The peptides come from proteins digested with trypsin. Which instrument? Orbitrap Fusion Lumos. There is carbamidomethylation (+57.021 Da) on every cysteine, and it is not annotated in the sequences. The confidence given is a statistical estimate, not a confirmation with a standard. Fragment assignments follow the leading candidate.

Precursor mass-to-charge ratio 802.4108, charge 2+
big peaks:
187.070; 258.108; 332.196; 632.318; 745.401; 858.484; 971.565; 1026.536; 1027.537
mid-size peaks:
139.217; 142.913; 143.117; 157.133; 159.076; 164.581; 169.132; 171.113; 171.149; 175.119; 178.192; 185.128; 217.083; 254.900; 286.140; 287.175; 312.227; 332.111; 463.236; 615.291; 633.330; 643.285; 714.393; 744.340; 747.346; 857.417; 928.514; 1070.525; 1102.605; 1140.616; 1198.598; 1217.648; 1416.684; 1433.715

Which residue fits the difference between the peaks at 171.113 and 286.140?
The residue matching the gap of 115.027 is aspartate (D), residue mass 115.027.

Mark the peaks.
143.117	a2+
171.113	b2+
175.119	y1+
217.083	int(DT)
286.140	b3+
615.291	y5-NH3+
632.318	y5+
745.401	y6+
858.484	y7+
971.565	y8+
1102.605	y9+
1217.648	y10+
1416.684	y12-NH3+
1433.715	y12+

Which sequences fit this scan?
AVDTDMIILPCLSR
Est. probability: 0.99

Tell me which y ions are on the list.
y1, y5, y6, y7, y8, y9, y10 and y12.

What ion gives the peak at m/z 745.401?
The signal at m/z 745.401 corresponds to y6+, namely the last 6 residues (LPCLSR), charge 1+.

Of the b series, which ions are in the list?
b2 and b3.

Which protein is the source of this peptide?
Zinc finger ZZ-type and EF-hand domain-containing protein 1 (ZZEF1, O43149), residues 2536 to 2549.